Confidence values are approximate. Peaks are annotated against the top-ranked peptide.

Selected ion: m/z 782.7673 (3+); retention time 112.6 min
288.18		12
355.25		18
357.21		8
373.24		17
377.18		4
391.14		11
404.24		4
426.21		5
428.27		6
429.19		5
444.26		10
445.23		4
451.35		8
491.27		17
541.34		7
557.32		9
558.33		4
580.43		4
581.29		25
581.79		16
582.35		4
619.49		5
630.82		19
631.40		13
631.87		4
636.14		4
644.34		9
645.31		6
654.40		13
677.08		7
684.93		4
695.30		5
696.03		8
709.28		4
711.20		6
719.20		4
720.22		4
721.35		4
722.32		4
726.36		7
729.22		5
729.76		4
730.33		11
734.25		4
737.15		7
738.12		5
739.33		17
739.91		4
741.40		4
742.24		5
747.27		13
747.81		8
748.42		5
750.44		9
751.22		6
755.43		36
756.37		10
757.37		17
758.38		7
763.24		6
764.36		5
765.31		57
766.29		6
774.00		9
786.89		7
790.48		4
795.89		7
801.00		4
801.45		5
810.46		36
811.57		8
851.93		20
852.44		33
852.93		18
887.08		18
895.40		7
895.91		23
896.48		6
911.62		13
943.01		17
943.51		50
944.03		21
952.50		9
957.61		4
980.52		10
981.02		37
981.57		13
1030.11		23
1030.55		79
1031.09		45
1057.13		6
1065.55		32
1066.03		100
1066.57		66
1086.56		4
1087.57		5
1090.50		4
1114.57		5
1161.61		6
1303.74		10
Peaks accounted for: {"y3 +APT": 288.18, "y5 +GV": 444.26, "y6 +L": 557.32, "y7 +S": 644.34, "y8 +I": 757.37, "y10 +SL": 957.61, "y11 +E": 1086.56, "b1 +[+304.2071]-V": 404.24, "b5": 790.48, "b7 +WN": 1090.50, "b8 +A": 1161.61, "b13++": 852.44, "b14++ +S": 895.91, "b15++ +L": 952.50, "b16++ +G": 981.02, "b17++ +V": 1030.55, "b18++ +A": 1066.03, "y5-H2O": 426.21, "b15-H2O++": 943.01, "b11++ or y8-H2O": 739.33, "y5 M+1": 445.23, "y6 M+1": 558.33, "y8 M+1": 758.38}
Assignment: [+304.2071]-VVGTEWNAVESLISLGVAPT
Match probability: 0.90
Mods: a TMTpro tag on the N-terminus | Chemical formula: C100[13C]7H173N23[15N]2O33 | Theoretical neutral mass: 2345.2803 Da | Bond coverage: 13 of 19 | Peptide ends: one end was not made by the enzyme | Order not shown by the fragments: V2-E5, W6-N7, S11-L12, P19-T20

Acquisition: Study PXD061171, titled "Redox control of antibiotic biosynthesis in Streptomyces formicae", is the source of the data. The sample originates from Streptomyces formicae. Sample details: material: whole-cell biomass; medium: SFM agar; time: 5 days growth. Digestion of the proteins employed trypsin. Data were collected with CID fragmentation on Orbitrap Eclipse. MS2 resolution: low (0.5 m/z tolerance).